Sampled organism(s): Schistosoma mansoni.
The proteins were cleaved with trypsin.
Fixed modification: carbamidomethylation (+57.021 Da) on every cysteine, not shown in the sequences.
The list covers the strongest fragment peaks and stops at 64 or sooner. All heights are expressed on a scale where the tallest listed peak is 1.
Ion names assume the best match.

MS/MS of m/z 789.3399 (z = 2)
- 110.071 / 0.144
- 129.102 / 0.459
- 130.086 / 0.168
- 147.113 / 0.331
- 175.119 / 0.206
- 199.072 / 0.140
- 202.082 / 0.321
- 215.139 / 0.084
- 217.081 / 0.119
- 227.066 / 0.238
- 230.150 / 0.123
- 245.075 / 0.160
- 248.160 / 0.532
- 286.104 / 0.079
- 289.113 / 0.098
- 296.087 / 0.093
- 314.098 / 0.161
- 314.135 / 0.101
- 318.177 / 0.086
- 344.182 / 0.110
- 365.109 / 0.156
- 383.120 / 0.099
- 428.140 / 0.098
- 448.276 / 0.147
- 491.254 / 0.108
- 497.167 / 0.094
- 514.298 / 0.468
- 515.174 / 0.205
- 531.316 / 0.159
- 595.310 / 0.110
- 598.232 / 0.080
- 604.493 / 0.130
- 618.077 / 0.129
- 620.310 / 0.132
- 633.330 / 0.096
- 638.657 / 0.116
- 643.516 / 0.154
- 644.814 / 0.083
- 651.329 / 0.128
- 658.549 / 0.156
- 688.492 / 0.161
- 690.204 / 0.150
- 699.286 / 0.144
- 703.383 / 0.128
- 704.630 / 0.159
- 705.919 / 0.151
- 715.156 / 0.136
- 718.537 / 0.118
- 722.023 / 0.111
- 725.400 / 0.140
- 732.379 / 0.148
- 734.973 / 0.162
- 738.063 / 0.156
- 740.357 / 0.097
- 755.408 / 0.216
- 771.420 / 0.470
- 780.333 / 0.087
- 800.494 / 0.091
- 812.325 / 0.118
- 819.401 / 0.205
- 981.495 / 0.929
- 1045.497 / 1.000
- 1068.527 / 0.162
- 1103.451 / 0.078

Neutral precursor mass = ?
The value is 1576.665 Da, the product of (m/z − 1.00728) and 2.

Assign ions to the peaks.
{"147.113": "y1 +K", "248.160": "y2 +T", "448.276": "y4 +TV", "595.310": "y5 +M[Oxidation]", "819.401": "y7 +SH", "1045.497": "y9 +PE", "245.075": "b2 +ED", "129.102": "y1-18", "130.086": "y1-17", "230.150": "y2-18", "531.316": "y5-64", "755.408": "y7-64", "981.495": "y9-64", "1068.527": "y10-64", "227.066": "b2-18", "314.098": "b3-18", "428.140": "b4-18", "515.174": "b5-18", "217.081": "a2", "780.333": "prec-18^2", "289.113": "SNS internal", "314.135": "SPE internal", "598.232": "PESHM[Oxidation] internal", "110.071": "immonium H"}

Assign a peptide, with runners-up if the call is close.
EDSNSPESHM[Oxidation]TVTK - 99%

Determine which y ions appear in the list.
y1, y2, y4, y5, y7 and y9.

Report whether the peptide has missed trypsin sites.
No, none.

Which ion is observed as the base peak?
The peak at m/z 1045.497 belongs to y9, i.e. the last 9 residues (PESHMTVTK), charge 1+.